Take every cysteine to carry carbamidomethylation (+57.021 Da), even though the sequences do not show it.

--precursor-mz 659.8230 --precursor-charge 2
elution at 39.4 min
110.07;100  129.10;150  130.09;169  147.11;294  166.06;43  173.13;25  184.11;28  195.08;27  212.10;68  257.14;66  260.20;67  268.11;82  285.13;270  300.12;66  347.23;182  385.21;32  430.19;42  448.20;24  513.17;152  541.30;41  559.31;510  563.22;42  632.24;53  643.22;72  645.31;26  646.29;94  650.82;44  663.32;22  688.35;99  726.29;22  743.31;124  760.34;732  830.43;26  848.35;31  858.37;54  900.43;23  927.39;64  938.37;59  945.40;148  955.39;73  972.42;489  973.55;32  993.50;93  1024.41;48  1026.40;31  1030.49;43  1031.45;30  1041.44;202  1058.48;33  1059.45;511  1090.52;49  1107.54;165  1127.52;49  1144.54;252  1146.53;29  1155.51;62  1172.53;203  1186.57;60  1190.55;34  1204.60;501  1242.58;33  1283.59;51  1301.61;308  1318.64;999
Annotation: 147.11 [y1] | 260.20 [y2] | 347.23 [y3] | 559.31 [y5] | 830.43 [y7] | 993.50 [y8] | 1107.54 [y9] | 1204.60 [y10] | 212.10 [b2] | 645.31 [b5] | 760.34 [b6] | 972.42 [b8] | 1059.45 [b9] | 1172.53 [b10] | 129.10 [y1-H2O] | 130.09 [y1-NH3] | 541.30 [y5-H2O] | 1090.52 [y9-NH3] | 195.08 [b2-NH3] | 743.31 [b6-NH3] | 955.39 [b8-NH3] | 1041.44 [b9-H2O] | 1155.51 [b10-NH3] | 184.11 [a2] | 1031.45 [a9] | 1144.54 [a10] | 650.82 [precursor-H2O(2+)] | 1318.64 [precursor] | 300.12 [int(PDS)] | 646.29 [int(PNYRD)]
Peptide call: NPNYRDPDSIK
Match confidence: 0.99
Modifications: none; Precursor mass error: +0.1 ppm; Matched intensity: 73%; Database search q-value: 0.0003; Observed mass: 1317.631 Da; Residues whose order the peaks leave open: P7-D8

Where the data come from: The protease used was trypsin. The data come from Orbitrap Exploris 480.